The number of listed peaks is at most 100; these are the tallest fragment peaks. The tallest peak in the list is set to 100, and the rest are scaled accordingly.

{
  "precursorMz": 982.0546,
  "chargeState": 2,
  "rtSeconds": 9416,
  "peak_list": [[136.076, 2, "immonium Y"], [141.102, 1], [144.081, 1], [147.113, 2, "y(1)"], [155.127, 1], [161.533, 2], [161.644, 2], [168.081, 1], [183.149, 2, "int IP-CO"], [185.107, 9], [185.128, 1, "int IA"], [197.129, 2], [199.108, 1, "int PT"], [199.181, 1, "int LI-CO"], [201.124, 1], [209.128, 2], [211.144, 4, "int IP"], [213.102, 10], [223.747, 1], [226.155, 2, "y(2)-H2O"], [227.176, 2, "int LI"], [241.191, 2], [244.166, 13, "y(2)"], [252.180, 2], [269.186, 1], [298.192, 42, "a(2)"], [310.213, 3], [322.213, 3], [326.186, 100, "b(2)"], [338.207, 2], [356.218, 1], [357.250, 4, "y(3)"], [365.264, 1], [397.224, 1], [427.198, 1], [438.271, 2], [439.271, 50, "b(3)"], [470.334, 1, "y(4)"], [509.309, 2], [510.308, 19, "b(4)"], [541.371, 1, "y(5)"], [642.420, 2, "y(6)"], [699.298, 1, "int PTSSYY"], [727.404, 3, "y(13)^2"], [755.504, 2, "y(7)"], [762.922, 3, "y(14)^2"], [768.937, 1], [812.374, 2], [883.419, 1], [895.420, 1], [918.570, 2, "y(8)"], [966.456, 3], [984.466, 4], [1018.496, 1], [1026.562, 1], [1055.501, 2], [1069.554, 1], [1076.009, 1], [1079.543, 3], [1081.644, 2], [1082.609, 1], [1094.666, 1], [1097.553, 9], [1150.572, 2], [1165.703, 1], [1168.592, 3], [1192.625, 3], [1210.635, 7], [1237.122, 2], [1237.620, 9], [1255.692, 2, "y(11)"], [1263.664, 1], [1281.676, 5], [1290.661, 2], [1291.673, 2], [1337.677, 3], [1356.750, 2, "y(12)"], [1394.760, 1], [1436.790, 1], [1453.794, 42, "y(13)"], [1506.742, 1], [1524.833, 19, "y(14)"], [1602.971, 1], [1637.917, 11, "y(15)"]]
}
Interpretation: [Delta:H(2)C(2)]-IWIAPTSSYYLTALIPK, 0.90
Measured neutral mass: 1962.095 Da

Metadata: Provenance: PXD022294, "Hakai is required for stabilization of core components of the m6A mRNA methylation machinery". This one is from Drosophila melanogaster. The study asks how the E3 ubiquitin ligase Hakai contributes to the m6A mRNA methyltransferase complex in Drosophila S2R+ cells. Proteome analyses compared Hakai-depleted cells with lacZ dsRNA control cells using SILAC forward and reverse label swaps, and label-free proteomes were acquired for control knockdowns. The digesting enzyme was trypsin. Acquired on Q Exactive Plus with HCD.